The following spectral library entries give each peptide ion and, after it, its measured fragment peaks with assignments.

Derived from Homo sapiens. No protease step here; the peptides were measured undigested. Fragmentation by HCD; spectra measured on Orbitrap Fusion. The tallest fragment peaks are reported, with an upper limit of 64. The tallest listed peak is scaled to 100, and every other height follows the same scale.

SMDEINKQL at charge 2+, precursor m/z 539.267
BEGIN PEAKS
84.044:10 (immonium E-H2O)
84.081:12 (immonium K-NH3)
86.096:38 (immonium L/I)
87.055:12 (immonium N)
101.071:9 (immonium Q)
102.055:4 (immonium E)
104.053:8 (immonium M)
129.102:26
132.102:22 (y(1))
143.082:100
191.085:69 (a(2))
197.129:5
205.097:3
209.092:8
217.082:8 (internal DE-CO)
219.080:31 (b(2))
225.135:4
226.119:17
228.135:4 (internal IN)
242.150:10 (y(2)-H2O)
243.134:10 (y(2)-NH3)
243.146:15 (internal NK)
245.077:24 (internal DE)
247.075:6 (internal MD)
260.161:8 (y(2))
334.107:18 (b(3))
356.230:4 (internal INK)
358.161:6 (internal DEI)
371.204:5 (internal NKQ)
388.256:10 (y(3))
418.204:10
445.140:4 (b(4)-H2O)
459.722:5
463.150:13 (b(4))
465.207:5 (b(8)-NH3++)
467.262:3
472.205:4 (internal DEIN)
473.719:27 (b(8)++)
484.288:5 (y(4)-H2O)
485.273:8 (y(4)-NH3)
502.299:17 (y(4))
516.264:4
521.750:3
522.243:5
530.262:8 (prec-H2O++)
530.754:44 (prec-NH3++)
548.240:3 (a(5))
576.234:7 (b(5))
598.357:4 (y(5)-NH3)
600.300:4
615.383:10 (y(5))
617.326:5
690.277:4 (b(6))
710.349:4
711.333:5
727.400:4 (y(6)-NH3)
728.358:11
744.426:7 (y(6))
818.371:11 (b(7))
842.426:18 (y(7)-NH3)
859.453:38 (y(7))
928.420:3 (b(8)-H2O)
929.409:4 (b(8)-NH3)
946.430:28 (b(8))
END PEAKS
Match confidence: 0.99

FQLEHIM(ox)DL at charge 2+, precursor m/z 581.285
BEGIN PEAKS
84.044:3 (immonium E-H2O)
84.081:5
86.096:17 (immonium L/I)
110.071:19 (immonium H)
120.081:100 (immonium F)
129.102:9
132.102:6 (y(1))
136.076:3
165.102:31
173.482:3
180.102:3
186.091:3
201.123:4
221.103:3
223.156:8 (internal HI-CO)
229.119:3 (y(2)-H2O)
242.081:6
247.129:15 (y(2))
249.098:6 (internal EH-H2O)
251.150:6 (internal HI)
259.108:10 (b(2)-NH3)
263.070:4 (internal M(ox)D)
267.109:8 (internal EH)
276.135:32 (b(2))
316.177:3
330.167:3 (y(3)-CH4SO)
362.183:7 (internal LEH-H2O)
376.154:3 (y(3)-H2O)
380.193:28 (internal LEH)
389.219:3 (b(3))
394.165:6 (y(3))
408.188:2
451.753:3
458.224:5 (b(7)++)
463.230:7
465.282:3
490.241:3
491.225:11
493.277:8 (internal LEHI)
507.249:3 (y(4))
513.213:3 (internal HIM(ox)D)
515.737:14 (b(8)++)
549.286:6 (prec-CH4SO++)
558.283:4
563.766:4
572.280:5 (prec-H2O++)
576.315:5
604.309:4
627.323:3 (a(5))
640.312:4
644.308:9 (y(5))
655.320:7 (b(5))
691.340:4
755.339:11 (y(6)-H2O)
768.403:8 (b(6))
773.349:7 (y(6))
822.434:8 (y(7)-CH4SO)
866.373:4
886.433:43 (y(7))
915.439:17 (b(7))
933.470:3
997.466:7 (y(8)-NH3)
1014.488:3 (y(8))
1030.465:6 (b(8))
END PEAKS
Match confidence: 0.99

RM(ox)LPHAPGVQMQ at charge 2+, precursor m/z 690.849
BEGIN PEAKS
101.071:9 (immonium Q)
110.071:14 (immonium H)
129.102:25
130.049:18 (y(1)-NH3)
147.076:36 (y(1))
155.081:22
173.485:27
207.124:10
226.155:16
254.150:13 (internal PGV)
271.177:8
278.117:27 (y(2))
312.176:28
326.173:19
353.229:9 (b(3)-CH4SO)
361.692:13 (b(6)++)
382.208:36 (internal PGVQ)
388.165:10 (y(3)-H2O)
389.234:7 (a(3))
406.729:11
417.228:16 (b(3))
438.730:11 (b(8)++)
450.281:8 (b(4)-CH4SO)
453.245:8
456.265:7
474.265:8
488.263:20 (b(9)++)
513.250:17 (internal PGVQM)
520.293:27
538.295:10
540.807:100
552.293:68 (b(10)++)
559.346:22
565.843:9
570.316:8
587.343:34 (b(5)-CH4SO)
603.817:12
613.360:7
617.812:28 (b(11)++)
623.343:7 (a(5))
630.384:56
641.353:8
642.293:11 (y(6)-NH3)
651.340:27 (b(5))
658.379:78 (b(6)-CH4SO)
658.848:51 (prec-CH4SO++)
659.320:70 (y(6))
680.817:8
682.339:11 (prec-NH3++)
686.839:9
694.381:23 (a(6))
710.779:8
722.377:90 (b(6))
730.355:23 (y(7))
883.526:36
911.524:16 (b(9)-CH4SO)
947.522:11 (a(9))
956.799:7
964.467:14 (y(9))
975.521:16 (b(9))
1011.582:10
1039.583:16 (b(10)-CH4SO)
1040.574:8
1103.576:11 (b(10))
END PEAKS
Match confidence: 0.99

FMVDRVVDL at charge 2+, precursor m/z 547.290
BEGIN PEAKS
84.045:8
84.081:68
86.097:64 (immonium L/I)
89.060:15
101.071:5
104.053:5 (immonium M)
110.072:5
115.087:5
118.087:9
120.081:73 (immonium F)
129.103:61
132.103:19 (y(1))
133.087:15
136.076:8
141.103:5
143.119:8
158.097:8
159.114:7
169.098:6
173.129:7
177.113:5
187.109:7
187.145:8
201.125:10
203.119:68
205.120:28
226.156:6
242.152:7
243.136:5
247.131:27 (y(2))
251.123:53 (a(2))
255.111:5
279.118:26 (b(2))
354.180:12
371.207:5 (internal VDR)
418.222:5
453.249:6
470.276:7 (internal VDRV)
481.745:12 (b(8)++)
488.767:5
538.297:6
585.304:5
601.372:9 (y(5))
609.268:5
628.336:7
637.358:5
649.318:11 (b(5))
684.373:21
702.383:8
716.399:23 (y(6))
720.391:5 (a(6))
722.353:10
748.387:13 (b(6))
775.405:9
815.469:100 (y(7))
819.462:8 (a(7))
835.435:8
847.456:38 (b(7))
853.435:10
888.490:15
889.493:16
946.510:18 (y(8))
962.483:17 (b(8))
966.520:7
END PEAKS
Match confidence: 0.99